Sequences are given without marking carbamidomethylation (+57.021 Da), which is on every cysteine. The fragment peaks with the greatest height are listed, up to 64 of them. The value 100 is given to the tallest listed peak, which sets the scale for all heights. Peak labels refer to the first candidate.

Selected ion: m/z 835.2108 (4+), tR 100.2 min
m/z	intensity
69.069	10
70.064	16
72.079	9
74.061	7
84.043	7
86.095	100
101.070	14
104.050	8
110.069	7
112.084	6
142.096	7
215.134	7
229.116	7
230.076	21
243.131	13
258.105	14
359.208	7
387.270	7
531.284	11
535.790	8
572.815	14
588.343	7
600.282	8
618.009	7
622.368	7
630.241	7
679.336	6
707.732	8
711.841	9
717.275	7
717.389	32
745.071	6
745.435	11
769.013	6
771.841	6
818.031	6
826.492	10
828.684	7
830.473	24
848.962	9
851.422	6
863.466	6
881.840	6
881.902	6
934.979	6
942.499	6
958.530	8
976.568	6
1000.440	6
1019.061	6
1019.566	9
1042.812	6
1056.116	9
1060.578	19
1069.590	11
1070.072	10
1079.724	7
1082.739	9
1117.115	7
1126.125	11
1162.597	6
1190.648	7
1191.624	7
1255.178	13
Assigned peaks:
387.270,y3
588.343,y5
717.389,y6
830.473,y7
958.530,y8
863.466,b8
976.568,b9
622.368,b12^2+
1019.061,b19^2+
1069.590,b20^2+
1126.125,b21^2+
1190.648,b22^2+
1060.578,b20-H2O^2+
1117.115,b21-H2O^2+
70.064,P immonium
72.079,V immonium
74.061,T immonium
86.095,L/I immonium
101.070,Q immonium
110.069,H immonium
1019.566,b19^2+ 13C
Ranking: {"VSQVHNVVLPLGLVDHDTLTLEQIESNIVR": "probable, 90%"}
Modifications: none | Calculated monoisotopic mass: 3336.8042 Da | Mass error: +3.0 ppm | Intensity explained: 47% | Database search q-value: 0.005 | Source protein: chorismate synthase (L484_013413, W9RAG6) | Position in protein: 141-170 | Termini: one end was not made by the enzyme | Stretches of unproven order: V1-V8, P10-G12, L13-L19, S26-N27, I28-R30

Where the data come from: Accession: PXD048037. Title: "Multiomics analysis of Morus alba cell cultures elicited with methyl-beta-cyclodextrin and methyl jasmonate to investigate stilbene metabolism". Derived from Morus alba. Experimental condition: material: suspension culture cells; extract: total protein, phenol extraction, tryptic digest. The peptides result from digestion with trypsin. How were the spectra acquired? On 6550 iFunnel Q-TOF LC/MS, using CID.